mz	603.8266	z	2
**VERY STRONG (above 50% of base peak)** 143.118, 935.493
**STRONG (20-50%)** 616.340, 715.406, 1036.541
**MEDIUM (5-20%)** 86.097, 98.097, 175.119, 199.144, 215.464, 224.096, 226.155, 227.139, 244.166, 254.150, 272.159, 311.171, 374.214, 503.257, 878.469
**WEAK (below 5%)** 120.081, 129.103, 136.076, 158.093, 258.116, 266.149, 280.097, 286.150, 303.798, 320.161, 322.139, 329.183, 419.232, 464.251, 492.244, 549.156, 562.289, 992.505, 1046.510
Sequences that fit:
1. (cam)-ITGYVIEAQR [medium, 80%]
Observed mass: 1205.639 Da
Peak labels: Imm-L/I 86.097, Imm-Y 136.076, a1 143.118, y1-NH3 158.093, y1 175.119, a2 244.166, b2-H2O 254.150, b2 272.159, y2-NH3 286.150, b3-H2O 311.171, GYV internal 320.161, TGY internal 322.139, b3 329.183, y3 374.214, a4 464.251, b4 492.244, y4 503.257, y5 616.340, y6 715.406, y7 878.469, y8 935.493, y9 1036.541

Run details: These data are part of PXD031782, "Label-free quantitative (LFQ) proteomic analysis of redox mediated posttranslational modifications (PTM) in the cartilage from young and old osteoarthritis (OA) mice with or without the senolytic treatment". This one is from Mus musculus. Sample details: strain: C57BL/6; material: knee joint cartilage; health: osteoarthritis (anterior cruciate ligament transection). Digestion was done with trypsin. The data come from Q Exactive HF.